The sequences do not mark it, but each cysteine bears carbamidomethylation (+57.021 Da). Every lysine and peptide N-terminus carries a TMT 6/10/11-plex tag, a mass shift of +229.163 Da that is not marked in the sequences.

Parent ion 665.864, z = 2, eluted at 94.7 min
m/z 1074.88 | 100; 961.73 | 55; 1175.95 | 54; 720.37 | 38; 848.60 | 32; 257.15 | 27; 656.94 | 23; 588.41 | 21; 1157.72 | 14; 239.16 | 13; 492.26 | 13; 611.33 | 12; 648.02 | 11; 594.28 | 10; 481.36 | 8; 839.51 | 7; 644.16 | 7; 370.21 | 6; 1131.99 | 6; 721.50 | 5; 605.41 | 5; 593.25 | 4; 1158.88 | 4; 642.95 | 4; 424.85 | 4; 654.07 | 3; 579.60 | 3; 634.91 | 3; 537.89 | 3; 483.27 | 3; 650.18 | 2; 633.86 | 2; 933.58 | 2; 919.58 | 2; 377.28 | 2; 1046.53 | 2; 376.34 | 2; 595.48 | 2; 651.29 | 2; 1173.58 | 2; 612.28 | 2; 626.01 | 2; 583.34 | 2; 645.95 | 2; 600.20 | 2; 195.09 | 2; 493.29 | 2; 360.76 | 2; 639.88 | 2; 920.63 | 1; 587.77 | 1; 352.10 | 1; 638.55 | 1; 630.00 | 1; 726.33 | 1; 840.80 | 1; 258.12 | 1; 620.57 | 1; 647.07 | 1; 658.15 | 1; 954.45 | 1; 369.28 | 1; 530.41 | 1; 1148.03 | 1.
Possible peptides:
1) FDLDQLITH [99%]
Mods: only the fixed ones | Calculated monoisotopic mass: 1329.7132 Da | Source protein: All-trans-retinol dehydrogenase [NAD(+)] ADH7 (ADH7, P40394) | Protein positions: 352-360 | Species: Homo sapiens
Labelled peaks: 961.73 (b6+), 720.37 (b4+), 848.60 (b5+), 257.15 (y2+), 656.94 (p-H2O++), 588.41 (b3-NH3+), 1157.72 (b8-H2O+), 239.16 (y2-H2O+), 492.26 (b2+), 611.33 (y5+), 594.28 (y5-NH3+), 839.51 (y7+), 370.21 (y3+), 721.50 (b4+ 13C), 605.41 (b3+), 1158.88 (b8-H2O+ 13C), 483.27 (y4+), 933.58 (a6+), 377.28 (b1+), 595.48 (y5-NH3+ 13C), 612.28 (y5+ 13C), 493.29 (b2+ 13C)

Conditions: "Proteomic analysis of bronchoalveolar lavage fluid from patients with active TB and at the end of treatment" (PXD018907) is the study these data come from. The material is from Homo sapiens. Recorded for this sample: material: bronchoalveolar lavage fluid supernatant; mixed groups: active TB pretreatment and end of treatment in one TMT set; extract: albumin and IgG depleted, C18 StageTip fractionated peptides; fraction: fraction 3. Peptides were produced with trypsin as the protease. Acquisition: CID on Orbitrap Fusion Lumos. Low-resolution MS/MS; allow 0.5 m/z on fragment masses.